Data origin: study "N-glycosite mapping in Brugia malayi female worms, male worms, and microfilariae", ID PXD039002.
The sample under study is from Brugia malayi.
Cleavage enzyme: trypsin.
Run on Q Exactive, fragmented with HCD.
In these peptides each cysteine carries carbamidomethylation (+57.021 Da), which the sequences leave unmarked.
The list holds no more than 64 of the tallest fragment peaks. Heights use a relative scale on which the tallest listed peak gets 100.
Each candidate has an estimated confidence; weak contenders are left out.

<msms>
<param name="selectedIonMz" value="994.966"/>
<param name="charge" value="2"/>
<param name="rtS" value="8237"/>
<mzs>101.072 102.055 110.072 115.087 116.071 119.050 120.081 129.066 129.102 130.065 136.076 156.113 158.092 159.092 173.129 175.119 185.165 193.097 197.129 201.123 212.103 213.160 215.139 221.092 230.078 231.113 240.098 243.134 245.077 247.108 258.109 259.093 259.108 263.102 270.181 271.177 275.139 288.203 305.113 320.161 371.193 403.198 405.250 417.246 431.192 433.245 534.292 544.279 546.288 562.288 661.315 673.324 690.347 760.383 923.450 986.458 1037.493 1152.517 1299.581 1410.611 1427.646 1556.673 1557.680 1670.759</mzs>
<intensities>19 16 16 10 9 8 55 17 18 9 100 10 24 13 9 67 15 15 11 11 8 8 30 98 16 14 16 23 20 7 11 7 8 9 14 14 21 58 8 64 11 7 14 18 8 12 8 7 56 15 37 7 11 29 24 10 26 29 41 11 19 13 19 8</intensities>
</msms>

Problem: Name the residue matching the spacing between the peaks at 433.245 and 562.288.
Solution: The two peaks differ by 129.043; this matches glutamate (E), residue mass 129.043.

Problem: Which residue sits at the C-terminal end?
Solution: The residue is arginine (R).

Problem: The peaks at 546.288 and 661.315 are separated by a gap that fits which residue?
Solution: The gap amounts to 115.027; the matching residue is aspartate (D) at residue mass 115.027.

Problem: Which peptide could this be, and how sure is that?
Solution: YGVLEQFDNYVDEELR (0.99)

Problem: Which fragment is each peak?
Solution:
m/z 101.072: imm. Q
m/z 102.055: imm. E
m/z 120.081: imm. F
m/z 136.076: imm. Y
m/z 158.092: y1-NH3
m/z 175.119: y1
m/z 185.165: internal VL-CO
m/z 193.097: a2
m/z 213.160: internal VL
m/z 215.139: internal LE-CO
m/z 221.092: b2
m/z 230.078: internal DN
m/z 240.098: internal EQ-H2O
m/z 243.134: internal LE
m/z 245.077: internal DE
m/z 258.109: internal EQ
m/z 259.093: internal EE
m/z 263.102: internal FD
m/z 270.181: internal GVL
m/z 271.177: y2-NH3
m/z 288.203: y2
m/z 320.161: b3
m/z 371.193: internal LEQ
m/z 405.250: a4
m/z 417.246: y3
m/z 433.245: b4
m/z 534.292: a5
m/z 544.279: b5-H2O
m/z 546.288: y4
m/z 562.288: b5
m/z 661.315: y5
m/z 673.324: b6-NH3
m/z 690.347: b6
m/z 760.383: y6
m/z 923.450: y7
m/z 986.458: precursor-NH3++
m/z 1037.493: y8
m/z 1152.517: y9
m/z 1299.581: y10
m/z 1410.611: y11-NH3
m/z 1427.646: y11

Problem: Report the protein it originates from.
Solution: Bm10631 (17DIII, Q71TT6), residues 76 to 91.

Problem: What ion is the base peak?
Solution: m/z 136.076 is assigned as imm. Y, that is, the immonium ion of tyrosine.